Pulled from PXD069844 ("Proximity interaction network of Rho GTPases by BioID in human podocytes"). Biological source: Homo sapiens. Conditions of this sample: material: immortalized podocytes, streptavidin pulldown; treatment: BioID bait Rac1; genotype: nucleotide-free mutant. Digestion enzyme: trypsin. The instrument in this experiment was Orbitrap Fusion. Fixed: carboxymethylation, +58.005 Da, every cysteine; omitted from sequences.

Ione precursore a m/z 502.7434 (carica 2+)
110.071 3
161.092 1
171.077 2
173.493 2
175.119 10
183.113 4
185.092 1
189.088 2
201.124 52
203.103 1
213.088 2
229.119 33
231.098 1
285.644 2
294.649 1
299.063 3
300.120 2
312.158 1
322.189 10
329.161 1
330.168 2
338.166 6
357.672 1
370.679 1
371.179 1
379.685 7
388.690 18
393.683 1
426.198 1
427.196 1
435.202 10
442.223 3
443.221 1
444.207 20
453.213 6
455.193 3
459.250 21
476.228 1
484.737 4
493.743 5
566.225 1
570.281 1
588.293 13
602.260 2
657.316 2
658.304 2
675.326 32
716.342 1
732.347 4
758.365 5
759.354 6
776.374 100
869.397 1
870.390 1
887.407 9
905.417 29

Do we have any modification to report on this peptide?
Negative.

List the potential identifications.
VETSEHFR
Est. probability: 0.99

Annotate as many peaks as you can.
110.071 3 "H immonium"
161.092 1 "TS-CO internal"
171.077 2 "TS-H2O internal"
173.493 2 "none"
175.119 10 "y1"
183.113 4 "none"
185.092 1 "none"
189.088 2 "TS internal"
201.124 52 "a2"
203.103 1 "ET-CO internal"
213.088 2 "ET-H2O internal"
229.119 33 "b2"
231.098 1 "ET internal"
285.644 2 "y4-H2O 2+"
294.649 1 "y4 2+"
299.063 3 "none"
300.120 2 "none"
312.158 1 "b3-H2O"
322.189 10 "y2"
329.161 1 "y5-H2O 2+"
330.168 2 "b3"
338.166 6 "y5 2+"
357.672 1 "none"
370.679 1 "none"
371.179 1 "none"
379.685 7 "y6-H2O 2+"
388.690 18 "y6 2+"
393.683 1 "none"
426.198 1 "none"
427.196 1 "none"
435.202 10 "none"
442.223 3 "y3-NH3"
443.221 1 "none"
444.207 20 "y7-H2O 2+"
453.213 6 "y7 2+"
455.193 3 "TSEH internal"
459.250 21 "y3"
476.228 1 "none"
484.737 4 "none"
493.743 5 "precursor-H2O 2+"
566.225 1 "none"
570.281 1 "y4-H2O"
588.293 13 "y4"
602.260 2 "none"
657.316 2 "y5-H2O"
658.304 2 "y5-NH3"
675.326 32 "y5"
716.342 1 "none"
732.347 4 "none"
758.365 5 "y6-H2O"
759.354 6 "y6-NH3"
776.374 100 "y6"
869.397 1 "none"
870.390 1 "none"
887.407 9 "y7-H2O"
905.417 29 "y7"

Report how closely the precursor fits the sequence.
That is an error of -0.1 ppm, since the calculated m/z is 502.7434.

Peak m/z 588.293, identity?
Peak m/z 588.293 -> y4: the last 4 residues (EHFR), charge 1+.

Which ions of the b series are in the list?
b2 and b3.